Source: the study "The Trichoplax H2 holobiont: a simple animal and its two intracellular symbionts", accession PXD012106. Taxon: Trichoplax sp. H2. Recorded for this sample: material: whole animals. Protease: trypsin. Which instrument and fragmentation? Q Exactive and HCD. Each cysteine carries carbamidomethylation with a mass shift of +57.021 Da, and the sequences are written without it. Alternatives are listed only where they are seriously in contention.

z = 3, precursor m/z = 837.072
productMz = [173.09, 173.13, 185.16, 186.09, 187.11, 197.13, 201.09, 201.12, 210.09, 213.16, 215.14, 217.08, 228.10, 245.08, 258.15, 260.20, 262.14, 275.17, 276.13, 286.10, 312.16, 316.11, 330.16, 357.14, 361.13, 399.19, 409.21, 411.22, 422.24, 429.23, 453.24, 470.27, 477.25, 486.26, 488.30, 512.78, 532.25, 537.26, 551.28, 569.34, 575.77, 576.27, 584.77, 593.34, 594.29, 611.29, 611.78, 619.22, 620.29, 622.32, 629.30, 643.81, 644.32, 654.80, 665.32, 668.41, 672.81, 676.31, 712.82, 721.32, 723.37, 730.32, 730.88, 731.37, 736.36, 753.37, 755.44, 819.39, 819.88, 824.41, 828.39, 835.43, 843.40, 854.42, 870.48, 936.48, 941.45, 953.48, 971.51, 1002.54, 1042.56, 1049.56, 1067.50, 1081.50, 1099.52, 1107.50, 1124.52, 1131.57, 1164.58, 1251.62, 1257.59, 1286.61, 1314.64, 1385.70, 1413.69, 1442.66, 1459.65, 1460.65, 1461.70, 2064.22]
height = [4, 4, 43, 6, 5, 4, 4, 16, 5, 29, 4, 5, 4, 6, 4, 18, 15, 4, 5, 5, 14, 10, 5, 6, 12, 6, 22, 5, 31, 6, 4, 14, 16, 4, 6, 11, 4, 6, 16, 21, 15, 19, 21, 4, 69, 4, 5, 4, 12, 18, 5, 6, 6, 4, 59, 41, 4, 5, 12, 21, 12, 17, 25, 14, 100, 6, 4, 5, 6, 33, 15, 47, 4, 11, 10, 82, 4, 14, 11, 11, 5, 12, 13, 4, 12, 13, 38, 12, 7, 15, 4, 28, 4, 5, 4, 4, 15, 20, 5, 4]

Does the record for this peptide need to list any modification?
No modification to report.

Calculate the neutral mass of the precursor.
It comes to 2508.194 Da, via (m/z − 1.00728) × 3.

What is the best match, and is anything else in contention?
KGANVVVSDTAEDVGNETTAEFQK (confident)

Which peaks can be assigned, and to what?
275.17 y2, 422.24 y3, 551.28 y4, 622.32 y5, 723.37 y6, 824.41 y7, 953.48 y8, 1067.50 y9, 1124.52 y10, 470.27 b5, 569.34 b6, 668.41 b7, 755.44 b8, 870.48 b9, 971.51 b10, 486.26 b10++, 1042.56 b11, 1286.61 b13, 643.81 b13++, 1385.70 b14, 843.40 b17++, 258.15 y2-NH3, 1107.50 y10-NH3, 453.24 b5-NH3, 477.25 b10-H2O++, 512.78 b11-H2O++, 316.11 internal-AED, 644.32 b13++ iso1

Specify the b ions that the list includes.
b5, b6, b7, b8, b9, b10, b11, b13, b14 and b17.

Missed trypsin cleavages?
The number of missed sites is 1: after K1.